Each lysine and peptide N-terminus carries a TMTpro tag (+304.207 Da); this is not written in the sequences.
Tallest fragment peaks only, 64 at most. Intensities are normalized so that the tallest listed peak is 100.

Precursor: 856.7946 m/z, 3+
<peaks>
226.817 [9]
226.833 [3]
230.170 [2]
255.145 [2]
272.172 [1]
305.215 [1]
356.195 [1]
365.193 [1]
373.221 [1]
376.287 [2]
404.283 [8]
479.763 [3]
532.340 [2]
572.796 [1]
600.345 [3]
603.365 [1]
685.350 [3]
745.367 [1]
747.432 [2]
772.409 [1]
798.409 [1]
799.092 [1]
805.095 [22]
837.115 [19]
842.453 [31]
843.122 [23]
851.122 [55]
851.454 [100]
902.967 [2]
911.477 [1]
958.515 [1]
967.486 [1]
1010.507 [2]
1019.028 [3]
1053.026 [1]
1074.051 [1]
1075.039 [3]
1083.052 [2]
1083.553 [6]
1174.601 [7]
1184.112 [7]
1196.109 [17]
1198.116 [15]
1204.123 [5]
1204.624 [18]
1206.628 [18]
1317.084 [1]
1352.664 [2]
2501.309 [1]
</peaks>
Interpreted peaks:
y(2): 272.172
y(3): 373.221
y(9): 958.515
y(9)++: 479.763
y(11)++: 572.796
y(13)++: 685.350
y(17)++: 911.477
y(19)++: 1019.028
y(20)++: 1083.052
b(1): 404.283
b(2): 532.340
b(4): 747.432
b(8)++: 600.345
y(2)-NH3: 255.145
y(3)-NH3: 356.195
y(13)-NH3: 1352.664
y(17)-NH3++: 902.967
y(19)-NH3++: 1010.507
y(20)-H2O++: 1074.051
a(1): 376.287
precursor-NH3+++: 851.122
intact tag: 305.215
precursor-NH3+++ isotope: 851.454
y(20)++ isotope: 1083.553
Hits:
1. VQSQAPQRPQGERPAGGFTPR [fairly confident, 90%]
PTMs: only the fixed ones | Calculated monoisotopic mass: 2567.3642 Da | Explained intensity: 49% | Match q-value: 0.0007 | Source protein: Translation initiation factor IF-2 (infB, Q6MMS6) | Protein positions: 238-258 | Species: Bdellovibrio bacteriovorus | Precursor neutral mass: 2567.362 Da | Order not shown by the fragments: S3-Q4, A5-R8, P9-Q10, G11-E12, R13-F18, P20-R21

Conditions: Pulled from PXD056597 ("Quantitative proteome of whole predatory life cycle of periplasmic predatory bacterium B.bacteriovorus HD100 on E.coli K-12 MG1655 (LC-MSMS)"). The analysed material came from Bdellovibrio bacteriovorus HD100. Sample details: strain: HD100 and K-12 MG1655; material: cell pellet; genotype: wild type; medium: Ca/HEPES buffer. Digestion enzyme: trypsin. These spectra were measured on Orbitrap Fusion Lumos.